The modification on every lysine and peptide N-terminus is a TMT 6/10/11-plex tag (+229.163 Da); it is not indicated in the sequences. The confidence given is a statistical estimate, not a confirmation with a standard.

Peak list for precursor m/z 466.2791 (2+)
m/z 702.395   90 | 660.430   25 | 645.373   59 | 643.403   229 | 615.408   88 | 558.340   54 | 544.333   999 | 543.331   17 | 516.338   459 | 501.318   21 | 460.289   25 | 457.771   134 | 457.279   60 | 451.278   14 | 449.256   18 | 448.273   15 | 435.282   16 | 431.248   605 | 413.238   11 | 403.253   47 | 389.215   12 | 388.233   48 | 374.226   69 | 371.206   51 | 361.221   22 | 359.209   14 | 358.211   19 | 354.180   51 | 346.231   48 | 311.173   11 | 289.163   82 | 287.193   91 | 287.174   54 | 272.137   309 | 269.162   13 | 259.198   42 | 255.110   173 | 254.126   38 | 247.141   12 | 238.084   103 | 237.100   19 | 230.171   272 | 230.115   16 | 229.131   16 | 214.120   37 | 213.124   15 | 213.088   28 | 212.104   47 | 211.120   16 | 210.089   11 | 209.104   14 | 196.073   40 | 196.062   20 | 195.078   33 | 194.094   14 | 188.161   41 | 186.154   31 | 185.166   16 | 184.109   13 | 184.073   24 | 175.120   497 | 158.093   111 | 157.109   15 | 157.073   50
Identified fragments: y1 +R at 175.120, y2 +N at 289.163, y3 +V at 388.233, y4 +L at 501.318, y5 +G at 558.340, y6 +S at 645.373, b1 +G at 287.193, b2 +S at 374.226, b3 +G at 431.248, b4 +L at 544.333, b5 +V at 643.403, y1-H2O at 157.109, y1-NH3 at 158.093, y2-NH3 at 272.137, y3-NH3 at 371.206, b3-H2O at 413.238, a1 at 259.198, a2 at 346.231, a3 at 403.253, a4 at 516.338, a5 at 615.408, prec-H2O++ at 457.279, prec-NH3++ at 457.771, int VN at 214.120, cleaved tag at 230.171
Assignment: GSGLVNR
Confidence: 99%
Modified residues: only the fixed ones
Molecular formula: C36[13C]4H71N12[15N]O12
Monoisotopic mass: 930.5450 Da
Explained intensity: 79%
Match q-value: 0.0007
Source protein: ATP synthase subunit g (ATPsynG, Q9VKM3)
Order taken from the database: none

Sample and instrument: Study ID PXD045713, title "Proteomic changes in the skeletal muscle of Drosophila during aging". The material is from Drosophila melanogaster. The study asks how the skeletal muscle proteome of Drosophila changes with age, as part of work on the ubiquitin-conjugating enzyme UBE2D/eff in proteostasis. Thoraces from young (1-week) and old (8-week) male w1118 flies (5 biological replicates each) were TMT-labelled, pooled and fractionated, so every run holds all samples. Sample conditions: run type: fraction series; strain: w1118; material: thorax (skeletal muscle), male; mixed conditions: age 1 week and 8 weeks; fraction: 15. Enzymatic digestion was performed using trypsin. Note that the data were acquired on Orbitrap Fusion with HCD fragmentation.